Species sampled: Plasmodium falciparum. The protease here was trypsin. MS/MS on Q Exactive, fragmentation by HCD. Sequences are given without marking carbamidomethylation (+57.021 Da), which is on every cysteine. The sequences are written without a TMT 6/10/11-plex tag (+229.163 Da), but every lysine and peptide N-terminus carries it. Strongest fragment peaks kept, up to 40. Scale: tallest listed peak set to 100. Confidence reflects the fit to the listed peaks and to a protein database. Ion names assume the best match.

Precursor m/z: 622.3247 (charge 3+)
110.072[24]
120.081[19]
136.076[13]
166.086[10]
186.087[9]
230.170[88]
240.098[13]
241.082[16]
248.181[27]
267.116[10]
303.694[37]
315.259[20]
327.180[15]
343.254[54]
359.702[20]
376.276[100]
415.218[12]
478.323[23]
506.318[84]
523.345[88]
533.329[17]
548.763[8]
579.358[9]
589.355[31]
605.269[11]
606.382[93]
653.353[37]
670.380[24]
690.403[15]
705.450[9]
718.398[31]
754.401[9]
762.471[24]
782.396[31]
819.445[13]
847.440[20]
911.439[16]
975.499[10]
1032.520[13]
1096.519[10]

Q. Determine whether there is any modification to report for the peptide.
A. Yes, list oxidation on M3 and oxidation on M9.

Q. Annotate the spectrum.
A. y1 at 376.276 | y2 at 523.345 | y3 at 670.380 | b1 at 343.254 | b2 at 506.318 | b3 at 653.353 | b4 at 782.396 | b5 at 911.439 | b7 at 1096.519 | y3-CH4SO at 606.382 | y3-NH3 2+ at 327.180 | y4-CH4SO at 705.450 | y5-CH4SO at 762.471 | b3-CH4SO at 589.355 | b4-CH4SO at 718.398 | b5-CH4SO at 847.440 | b6-CH4SO at 975.499 | b7-CH4SO at 1032.520 | a1 at 315.259 | a2 at 478.323 | a4 at 754.401 | QG internal at 186.087 | immonium F at 120.081 | immonium Y at 136.076 | intact tag at 230.170

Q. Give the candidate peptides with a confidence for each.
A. LYM[Oxidation]EEQGVM[Oxidation]FK
Confidence: very high, 99%

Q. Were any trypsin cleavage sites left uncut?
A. None were missed.

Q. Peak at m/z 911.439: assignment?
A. What appears at m/z 911.439 is b5, namely the first 5 residues (LYMEE), charge 1+.

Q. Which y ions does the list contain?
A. y1, y2 and y3.

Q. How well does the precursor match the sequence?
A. The calculated value is m/z 622.3245, and the resulting error is +0.3 ppm.